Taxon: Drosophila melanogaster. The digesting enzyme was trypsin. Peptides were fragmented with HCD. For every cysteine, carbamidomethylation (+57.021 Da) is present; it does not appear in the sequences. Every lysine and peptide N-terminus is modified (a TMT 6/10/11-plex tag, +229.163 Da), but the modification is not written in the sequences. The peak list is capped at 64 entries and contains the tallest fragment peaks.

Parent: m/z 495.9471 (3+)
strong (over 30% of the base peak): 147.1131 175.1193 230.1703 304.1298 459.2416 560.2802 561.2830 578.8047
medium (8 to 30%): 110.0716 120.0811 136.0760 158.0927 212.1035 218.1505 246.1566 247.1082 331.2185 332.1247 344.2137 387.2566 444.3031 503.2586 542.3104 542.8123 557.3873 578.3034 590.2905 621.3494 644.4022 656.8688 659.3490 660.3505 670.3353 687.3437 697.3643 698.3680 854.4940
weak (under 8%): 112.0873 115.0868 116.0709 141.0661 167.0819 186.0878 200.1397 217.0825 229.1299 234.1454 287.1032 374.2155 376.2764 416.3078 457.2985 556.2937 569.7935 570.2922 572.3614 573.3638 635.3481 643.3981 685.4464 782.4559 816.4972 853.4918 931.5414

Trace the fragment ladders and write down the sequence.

The precursor has m/z 495.9471 and charge 3+, which gives a neutral mass of 1484.819 Da.

y fragments, read from the C-terminus, starting with one water and one proton (19.018):
y1 175.1193: +156.1015 = R
y3 374.2155: +199.0962 = a gap, perhaps A + Q
y4 503.2586: +129.0431 = E
y5 590.2905: +87.0319 = S
y6 687.3437: +97.0532 = P
Final y -> MH+: 798.48 = a gap (residues unknown)

b ladder, read from the N-terminal end, beginning with a proton (1.007):
b1 331.2185: +330.2112 = T with the terminal +229.16
b2 444.3031: +113.0846 = L/I
b3 557.3873: +113.0842 = L/I
b4 685.4464: +128.0591 = Q

b 685.4464 plus y 687.3437 differs from the neutral mass plus two protons by 114.04 = N

Sequence with mass gaps: TLLQNPSE(199.0962 Da)R. L is written for L/I.

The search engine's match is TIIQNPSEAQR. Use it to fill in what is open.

The gap of 199.0962 is AQ, calculated 199.096.
The peptide's calculated mass is 1484.815 Da.

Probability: 98%
Peaks accounted for:
* 112.0873 = immonium R-NH3
* 158.0927 = y1-NH3+
* 175.1193 = y1+
* 230.1703 = cleaved tag
* 331.2185 = b1+
* 374.2155 = y3+
* 416.3078 = a2+
* 444.3031 = b2+
* 503.2586 = y4+
* 557.3873 = b3+
* 569.7935 = y10-NH3++
* 590.2905 = y5+
* 685.4464 = b4+
* 687.3437 = y6+
* 782.4559 = b5-NH3+